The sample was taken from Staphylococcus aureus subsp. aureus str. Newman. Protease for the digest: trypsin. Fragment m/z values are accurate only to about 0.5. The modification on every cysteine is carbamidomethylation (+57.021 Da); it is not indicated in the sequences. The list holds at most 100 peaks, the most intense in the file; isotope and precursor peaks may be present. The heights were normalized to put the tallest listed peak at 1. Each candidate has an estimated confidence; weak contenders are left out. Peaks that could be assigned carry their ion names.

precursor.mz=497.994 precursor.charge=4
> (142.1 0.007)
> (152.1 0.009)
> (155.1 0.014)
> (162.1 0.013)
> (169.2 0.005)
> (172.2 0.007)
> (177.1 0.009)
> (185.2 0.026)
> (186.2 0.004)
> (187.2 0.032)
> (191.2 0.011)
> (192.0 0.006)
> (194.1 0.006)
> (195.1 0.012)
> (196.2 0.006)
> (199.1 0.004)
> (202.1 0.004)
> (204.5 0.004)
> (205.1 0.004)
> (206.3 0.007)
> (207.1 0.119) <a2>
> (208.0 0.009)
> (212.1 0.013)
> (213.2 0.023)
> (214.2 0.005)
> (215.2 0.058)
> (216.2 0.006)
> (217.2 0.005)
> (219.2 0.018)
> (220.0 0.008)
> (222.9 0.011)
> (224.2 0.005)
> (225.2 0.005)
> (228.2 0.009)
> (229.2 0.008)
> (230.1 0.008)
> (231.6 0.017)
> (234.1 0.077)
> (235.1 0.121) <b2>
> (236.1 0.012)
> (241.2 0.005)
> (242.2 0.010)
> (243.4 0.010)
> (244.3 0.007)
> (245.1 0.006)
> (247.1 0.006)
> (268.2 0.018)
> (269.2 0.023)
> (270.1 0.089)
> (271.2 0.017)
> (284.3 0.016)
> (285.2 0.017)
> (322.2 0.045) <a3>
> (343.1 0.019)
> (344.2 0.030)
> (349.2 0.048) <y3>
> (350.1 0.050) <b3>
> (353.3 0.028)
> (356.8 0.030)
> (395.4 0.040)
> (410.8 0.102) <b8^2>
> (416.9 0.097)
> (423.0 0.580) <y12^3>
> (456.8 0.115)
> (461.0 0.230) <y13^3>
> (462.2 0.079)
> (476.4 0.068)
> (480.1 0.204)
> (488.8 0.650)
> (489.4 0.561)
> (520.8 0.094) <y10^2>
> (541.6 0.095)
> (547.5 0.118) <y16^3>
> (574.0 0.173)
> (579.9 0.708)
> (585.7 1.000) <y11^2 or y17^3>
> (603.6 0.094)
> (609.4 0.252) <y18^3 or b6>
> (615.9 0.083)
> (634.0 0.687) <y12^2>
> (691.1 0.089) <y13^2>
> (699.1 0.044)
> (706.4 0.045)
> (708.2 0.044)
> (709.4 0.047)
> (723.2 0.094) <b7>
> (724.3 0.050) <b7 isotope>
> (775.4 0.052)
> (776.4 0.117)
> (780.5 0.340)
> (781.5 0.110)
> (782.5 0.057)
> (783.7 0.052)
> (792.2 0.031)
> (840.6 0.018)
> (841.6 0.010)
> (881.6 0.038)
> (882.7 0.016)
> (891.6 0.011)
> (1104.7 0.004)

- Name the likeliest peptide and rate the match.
  YADGSDNPEGHISAILGHK(+8)
Assignment confidence: near certain, 99%

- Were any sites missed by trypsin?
  No.